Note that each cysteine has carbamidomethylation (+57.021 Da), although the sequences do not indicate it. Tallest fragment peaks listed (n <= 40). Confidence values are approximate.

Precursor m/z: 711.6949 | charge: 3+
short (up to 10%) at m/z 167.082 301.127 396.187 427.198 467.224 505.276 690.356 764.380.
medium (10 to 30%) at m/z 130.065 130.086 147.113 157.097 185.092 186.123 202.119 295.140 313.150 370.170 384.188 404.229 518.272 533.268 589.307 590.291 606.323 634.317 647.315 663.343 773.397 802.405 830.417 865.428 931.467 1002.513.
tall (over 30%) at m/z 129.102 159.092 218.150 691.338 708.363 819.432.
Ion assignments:
y(1)	147.113
y(2)	218.150
y(3)	404.229
y(4)	518.272
y(5)	589.307
y(7)	773.397
y(8)	830.417
y(9)	931.467
b(5)	533.268
b(6)	634.317
b(7)	691.338
b(8)	819.432
b(18)^2+	865.428
y(1)-18	129.102
y(1)-17	130.086
b(8)-17	802.405
b(16)-17^2+	764.380
a(5)	505.276
a(6)	606.323
a(7)	663.343
internal PS-28	157.097
internal PS-18	167.082
internal PS	185.092
internal GK	186.123
internal PSQ-18	295.140
internal PSQ	313.150
internal PSAN	370.170
internal PSQA	384.188
imm(W)	159.092
Best match: RSTSTTGKPSQATGPSANWAK
Certainty: confident, 99%
Modifications: none; Monoisotopic mass: 2132.0610 Da; Precursor mass error: +0.9 ppm; Bonds covered: 12 of 20

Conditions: The fragments were produced by HCD. Sample: chemically synthesised peptides.